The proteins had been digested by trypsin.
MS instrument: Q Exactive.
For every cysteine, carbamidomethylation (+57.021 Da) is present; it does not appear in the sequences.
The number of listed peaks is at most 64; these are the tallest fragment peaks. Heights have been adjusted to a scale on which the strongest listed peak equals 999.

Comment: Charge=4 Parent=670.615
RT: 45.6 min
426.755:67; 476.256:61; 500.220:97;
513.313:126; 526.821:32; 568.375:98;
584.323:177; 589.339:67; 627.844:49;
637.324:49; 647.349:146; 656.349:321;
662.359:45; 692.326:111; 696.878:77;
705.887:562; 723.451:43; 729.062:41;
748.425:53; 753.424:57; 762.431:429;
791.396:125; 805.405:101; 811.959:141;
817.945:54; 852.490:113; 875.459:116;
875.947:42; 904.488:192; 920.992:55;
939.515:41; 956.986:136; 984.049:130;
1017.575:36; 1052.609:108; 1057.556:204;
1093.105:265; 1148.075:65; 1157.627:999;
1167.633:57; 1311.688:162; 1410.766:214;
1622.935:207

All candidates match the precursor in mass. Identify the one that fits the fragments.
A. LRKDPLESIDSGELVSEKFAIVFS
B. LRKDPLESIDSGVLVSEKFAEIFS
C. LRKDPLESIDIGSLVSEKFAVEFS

B = LRKDPLESIDSGVLVSEKFAEIFS. The counts of b and y ions that match are 11 for A, 20 for B and 8 for C.

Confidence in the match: 0.99
Interpreted peaks: 426.755 [b(7)²⁺], 513.313 [b(4)], 584.323 [b(10)²⁺], 627.844 [b(11)²⁺], 647.349 [b(12)-H2O²⁺], 656.349 [b(12)²⁺], 696.878 [b(13)-H2O²⁺], 705.887 [b(13)²⁺], 723.451 [b(6)], 729.062 [b(20)³⁺], 753.424 [b(14)-H2O²⁺], 762.431 [b(14)²⁺], 805.405 [y(15)-H2O²⁺], 811.959 [b(15)²⁺], 852.490 [b(7)], 939.515 [b(8)], 984.049 [b(18)²⁺], 1052.609 [b(9)], 1093.105 [b(20)²⁺], 1157.627 [b(21)²⁺], 1167.633 [b(10)], 1311.688 [b(12)], 1410.766 [b(13)], 1622.935 [b(15)]